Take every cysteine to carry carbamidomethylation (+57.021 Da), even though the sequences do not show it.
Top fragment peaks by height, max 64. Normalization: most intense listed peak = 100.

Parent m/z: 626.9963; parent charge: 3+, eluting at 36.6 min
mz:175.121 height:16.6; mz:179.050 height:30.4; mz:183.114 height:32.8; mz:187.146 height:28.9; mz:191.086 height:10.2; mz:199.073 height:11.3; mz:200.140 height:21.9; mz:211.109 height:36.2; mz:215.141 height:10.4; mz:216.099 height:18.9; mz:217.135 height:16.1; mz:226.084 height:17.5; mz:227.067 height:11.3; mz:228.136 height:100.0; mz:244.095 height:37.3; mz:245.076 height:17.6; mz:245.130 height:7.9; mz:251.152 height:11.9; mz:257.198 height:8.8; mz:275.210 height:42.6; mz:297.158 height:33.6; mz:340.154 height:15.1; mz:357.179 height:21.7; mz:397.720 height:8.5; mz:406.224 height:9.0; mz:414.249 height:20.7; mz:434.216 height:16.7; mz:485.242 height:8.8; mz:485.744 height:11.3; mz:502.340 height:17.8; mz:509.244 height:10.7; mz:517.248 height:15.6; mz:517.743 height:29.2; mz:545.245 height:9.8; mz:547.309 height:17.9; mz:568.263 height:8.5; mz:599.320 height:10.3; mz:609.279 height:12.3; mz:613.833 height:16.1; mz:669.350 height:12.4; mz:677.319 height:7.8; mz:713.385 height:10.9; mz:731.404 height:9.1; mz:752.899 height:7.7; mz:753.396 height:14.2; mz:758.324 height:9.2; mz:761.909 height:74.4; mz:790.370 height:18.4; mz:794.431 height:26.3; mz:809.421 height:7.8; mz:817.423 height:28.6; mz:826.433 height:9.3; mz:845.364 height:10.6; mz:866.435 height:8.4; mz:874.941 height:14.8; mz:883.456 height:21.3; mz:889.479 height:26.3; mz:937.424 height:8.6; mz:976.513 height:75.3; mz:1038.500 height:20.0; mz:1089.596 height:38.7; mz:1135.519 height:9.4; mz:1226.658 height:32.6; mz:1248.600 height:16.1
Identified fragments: 275.210 [y2], 502.340 [y4], 731.404 [y6], 889.479 [y8], 976.513 [y9], 1089.596 [y10], 1226.658 [y11], 613.833 [y11^2+], 713.385 [y13^2+], 761.909 [y14^2+], 826.433 [y15^2+], 883.456 [y16^2+], 228.136 [b2], 357.179 [b3], 257.198 [y2-H2O], 669.350 [y12-NH3^2+], 752.899 [y14-H2O^2+], 753.396 [y14-NH3^2+], 817.423 [y15-H2O^2+], 874.941 [y16-NH3^2+], 211.109 [b2-NH3], 340.154 [b3-NH3], 200.140 [a2], 216.099 [int(TN)], 226.084 [int(NE-H2O)], 244.095 [int(NE)], 251.152 [int(HL)], 297.158 [int(PAQ)], 434.216 [int(PAQH)]
Suggested sequence: INEPAQHLSGTNDNIKK [99%]
PTMs: none | Theoretical neutral mass: 1877.9595 Da | Cleavages seen: 11 of 16 | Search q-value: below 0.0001 | Precursor neutral mass: 1877.967 Da | Order not shown by the fragments: A5-Q6, G10-T11, N12-D13, N14-I15

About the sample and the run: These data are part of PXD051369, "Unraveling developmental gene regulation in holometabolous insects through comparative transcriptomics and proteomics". The sample was taken from Bombyx mori. Sample details: material: whole animal; time: egg, freshly laid (white); stage: egg. Digested with trypsin. Acquisition: HCD on Orbitrap Exploris 480.